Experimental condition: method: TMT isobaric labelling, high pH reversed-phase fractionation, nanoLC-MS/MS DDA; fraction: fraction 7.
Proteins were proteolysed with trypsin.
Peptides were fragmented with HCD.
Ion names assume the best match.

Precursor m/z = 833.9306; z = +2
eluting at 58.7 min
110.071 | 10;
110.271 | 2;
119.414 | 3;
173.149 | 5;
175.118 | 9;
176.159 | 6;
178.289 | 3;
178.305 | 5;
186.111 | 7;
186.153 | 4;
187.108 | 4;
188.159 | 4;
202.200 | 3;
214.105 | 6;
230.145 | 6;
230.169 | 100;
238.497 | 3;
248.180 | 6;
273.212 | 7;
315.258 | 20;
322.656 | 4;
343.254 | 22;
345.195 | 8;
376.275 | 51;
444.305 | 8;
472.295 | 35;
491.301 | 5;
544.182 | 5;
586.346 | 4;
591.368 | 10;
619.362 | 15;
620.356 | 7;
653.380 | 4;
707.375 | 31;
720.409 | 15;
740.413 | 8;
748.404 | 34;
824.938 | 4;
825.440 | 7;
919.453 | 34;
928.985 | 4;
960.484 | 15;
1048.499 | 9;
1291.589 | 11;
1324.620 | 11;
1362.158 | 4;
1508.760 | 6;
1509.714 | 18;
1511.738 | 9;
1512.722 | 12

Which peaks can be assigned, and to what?
376.275 is y1+, 491.301 is y2+, 707.375 is y4+, 919.453 is y6+, 1048.499 is y7+, 343.254 is b1+, 472.295 is b2+, 619.362 is b3+, 748.404 is b4+, 960.484 is b6+, 1291.589 is b9+, 315.258 is a1+, 444.305 is a2+, 591.368 is a3+, 720.409 is a4+, 230.169 is tag ion

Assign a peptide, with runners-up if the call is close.
(tmt)-LEFEPDSEDK(tmt)
Est. probability: 99%
Also possible: none in contention

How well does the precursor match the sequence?
Error -2.2 ppm vs. calculated m/z 833.9324.

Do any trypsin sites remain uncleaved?
No.

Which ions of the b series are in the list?
b1, b2, b3, b4, b6 and b9.